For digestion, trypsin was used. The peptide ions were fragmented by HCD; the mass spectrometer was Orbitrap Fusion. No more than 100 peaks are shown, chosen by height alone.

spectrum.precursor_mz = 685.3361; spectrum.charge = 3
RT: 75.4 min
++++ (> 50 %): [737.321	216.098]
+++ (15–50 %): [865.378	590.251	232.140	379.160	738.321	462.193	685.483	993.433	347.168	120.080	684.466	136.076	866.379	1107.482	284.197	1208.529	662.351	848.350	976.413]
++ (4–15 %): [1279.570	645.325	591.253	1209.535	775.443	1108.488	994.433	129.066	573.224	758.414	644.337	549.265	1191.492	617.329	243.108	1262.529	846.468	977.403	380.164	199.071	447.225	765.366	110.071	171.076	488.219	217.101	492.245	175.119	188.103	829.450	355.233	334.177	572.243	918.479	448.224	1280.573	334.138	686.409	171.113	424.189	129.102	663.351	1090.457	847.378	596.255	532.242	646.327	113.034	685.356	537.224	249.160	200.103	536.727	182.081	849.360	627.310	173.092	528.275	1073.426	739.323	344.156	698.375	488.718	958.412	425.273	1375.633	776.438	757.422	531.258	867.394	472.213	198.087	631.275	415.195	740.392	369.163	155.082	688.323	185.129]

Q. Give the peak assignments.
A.
  120.080 immonium F
  136.076 immonium Y
  155.082 AT-H2O internal
  171.113 LG internal
  173.092 AT internal
  175.119 y1
  185.129 LA internal
  188.103 a2
  198.087 b2-H2O
  199.071 b2-NH3
  216.098 b2
  217.101 b2 isotope
  232.140 y2
  243.108 NQ internal
  284.197 LGL internal
  334.177 YLG internal
  344.156 TNQ internal
  347.168 y3
  355.233 GLLA internal
  369.163 y6^2+
  379.160 b3
  380.164 b3 isotope
  415.195 ATNQ internal
  424.189 y7-H2O^2+
  462.193 y4
  472.213 TNQQ internal
  488.219 y8-H2O^2+
  488.718 y8-H2O^2+ isotope
  492.245 b4
  531.258 b5-H2O
  532.242 b5-NH3
  549.265 b5
  572.243 y5-H2O
  573.224 y5-NH3
  590.251 y5
  591.253 y5 isotope
  596.255 y10-NH3^2+
  631.275 y11-H2O^2+
  644.337 b6-H2O
  645.325 b6-NH3
  646.327 b6-NH3 isotope
  662.351 b6
  663.351 b6 isotope
  737.321 y6
  738.321 y6 isotope
  739.323 y6 2nd isotope
  757.422 b7-H2O
  758.414 b7-NH3
  829.450 b8-NH3
  846.468 b8
  847.378 y7-H2O
  848.350 y7-NH3
  849.360 y7-NH3 isotope
  865.378 y7
  866.379 y7 isotope
  976.413 y8-NH3
  993.433 y8
  994.433 y8 isotope
  1090.457 y9-NH3
  1107.482 y9
  1108.488 y9 isotope
  1191.492 y10-NH3
  1208.529 y10
  1209.535 y10 isotope
  1262.529 y11-NH3
  1279.570 y11
  1280.573 y11 isotope
  1375.633 y12-NH3

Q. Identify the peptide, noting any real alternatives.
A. TNYLGLLATNQQFQDN[Deamidated]GR [very strong, 99%]